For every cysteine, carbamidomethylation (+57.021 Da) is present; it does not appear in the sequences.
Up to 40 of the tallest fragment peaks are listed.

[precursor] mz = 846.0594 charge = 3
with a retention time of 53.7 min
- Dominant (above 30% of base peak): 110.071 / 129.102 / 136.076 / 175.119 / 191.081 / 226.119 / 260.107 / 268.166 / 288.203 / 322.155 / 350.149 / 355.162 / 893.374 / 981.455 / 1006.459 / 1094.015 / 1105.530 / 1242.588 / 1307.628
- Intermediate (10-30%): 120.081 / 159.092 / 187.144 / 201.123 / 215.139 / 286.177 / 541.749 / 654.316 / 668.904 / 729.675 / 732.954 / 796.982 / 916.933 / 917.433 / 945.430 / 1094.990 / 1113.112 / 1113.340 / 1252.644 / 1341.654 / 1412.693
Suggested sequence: YWPQEAGEYAVHVLCNSEDIR
Estimated confidence: 99%
Also possible: none
Formula: C112H162N30O36S; Bond coverage: 11 of 20; Order taken from the database: Y1-W2, P3-Q4, A6-Y9, C15-D19
Interpreted peaks: immonium H at 110.071 | immonium Y at 136.076 | immonium W at 159.092 | y1+ at 175.119 | int(PQ) at 226.119 | y2+ at 288.203 | a2+ at 322.155 | b2+ at 350.149 | int(PQE) at 355.162 | y19+++ at 729.675 | y7+ at 893.374 | y16++ at 916.933 | y16++ iso1 at 917.433 | y17++ at 981.455 | y8+ at 1006.459 | y19++ at 1094.015 | y9+ at 1105.530 | y10+ at 1242.588 | y11+ at 1341.654 | y12+ at 1412.693

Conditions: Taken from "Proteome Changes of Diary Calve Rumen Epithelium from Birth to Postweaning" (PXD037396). Source species: Bos taurus. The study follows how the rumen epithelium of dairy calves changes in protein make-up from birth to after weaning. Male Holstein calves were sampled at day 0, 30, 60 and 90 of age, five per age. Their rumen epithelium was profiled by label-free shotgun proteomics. The enzyme used for digestion was trypsin. The measurements used Q Exactive HF as the mass spectrometer and HCD for fragmentation.